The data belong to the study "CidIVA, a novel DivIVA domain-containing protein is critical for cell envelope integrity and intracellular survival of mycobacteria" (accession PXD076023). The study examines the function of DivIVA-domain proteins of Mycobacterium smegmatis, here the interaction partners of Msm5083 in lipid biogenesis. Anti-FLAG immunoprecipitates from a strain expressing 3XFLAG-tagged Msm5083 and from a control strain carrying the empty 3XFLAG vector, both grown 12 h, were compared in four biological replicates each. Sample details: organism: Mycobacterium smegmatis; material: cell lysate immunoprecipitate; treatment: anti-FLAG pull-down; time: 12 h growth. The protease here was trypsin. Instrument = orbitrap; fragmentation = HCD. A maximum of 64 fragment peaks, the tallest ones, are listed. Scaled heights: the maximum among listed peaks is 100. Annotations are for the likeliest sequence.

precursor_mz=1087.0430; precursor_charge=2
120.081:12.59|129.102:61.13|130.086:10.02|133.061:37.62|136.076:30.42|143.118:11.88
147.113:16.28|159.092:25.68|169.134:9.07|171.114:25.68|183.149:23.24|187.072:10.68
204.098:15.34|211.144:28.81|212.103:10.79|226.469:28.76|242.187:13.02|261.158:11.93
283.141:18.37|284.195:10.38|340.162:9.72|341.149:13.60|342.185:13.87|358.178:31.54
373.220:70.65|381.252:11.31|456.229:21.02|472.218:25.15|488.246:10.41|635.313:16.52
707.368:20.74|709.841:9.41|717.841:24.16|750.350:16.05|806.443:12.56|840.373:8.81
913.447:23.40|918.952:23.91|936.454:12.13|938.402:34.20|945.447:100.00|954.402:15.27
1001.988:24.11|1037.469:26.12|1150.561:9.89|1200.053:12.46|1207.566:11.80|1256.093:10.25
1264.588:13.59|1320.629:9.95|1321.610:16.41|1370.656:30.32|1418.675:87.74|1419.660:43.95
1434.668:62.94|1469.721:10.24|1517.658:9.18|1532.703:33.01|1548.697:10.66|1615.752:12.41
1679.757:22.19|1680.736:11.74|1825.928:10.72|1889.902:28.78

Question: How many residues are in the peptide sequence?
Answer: Number of residues: 21.

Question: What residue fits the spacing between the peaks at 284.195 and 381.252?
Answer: The residue matching the gap of 97.057 is proline (P), residue mass 97.053.

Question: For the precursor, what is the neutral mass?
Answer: 2172.071 Da, obtained as 2 × (m/z − 1.00728).

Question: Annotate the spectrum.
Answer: 373.22 = y3 +PTR; 488.25 = y4 +D; 635.31 = y5 +F; 750.35 = y6 +D; 938.40 = y8 +GM; 1037.47 = y9 +V; 1150.56 = y10 +I; 1207.57 = y11 +G; 1264.59 = y12 +G; 1321.61 = y13 +G; 1418.68 = y14 +P; 709.84 = y14^2; 1532.70 = y15 +N; 1679.76 = y16 +M[+15.9949]; 840.37 = y16^2; 1889.90 = y18 +PI; 945.45 = y18^2; 1001.99 = y19^2 +L; 171.11 = b2 +AV; 284.20 = b3 +L; 381.25 = b4 +P; 1615.75 = y16-CH4SO; 913.45 = y18-CH4SO^2; 936.45 = y18-H2O^2; 143.12 = a2; 183.15 = internal LP-CO; 211.14 = internal LP; 212.10 = internal NP; 358.18 = internal PIM[+15.9949]; 472.22 = internal PIM[+15.9949]N; 120.08 = F immonium

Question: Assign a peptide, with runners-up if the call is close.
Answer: AVLPIM[+15.9949]NPGGGIVGMDFDPTR
Probability: 0.98

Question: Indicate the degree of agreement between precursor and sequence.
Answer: Error +0.3 ppm vs. calculated m/z 1087.0426.

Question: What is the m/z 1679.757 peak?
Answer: Assignment for m/z 1679.757: y16, i.e. the last 16 residues (MNPGGGIVGMDFDPTR), charge 1+.

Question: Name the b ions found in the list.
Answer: b2, b3 and b4.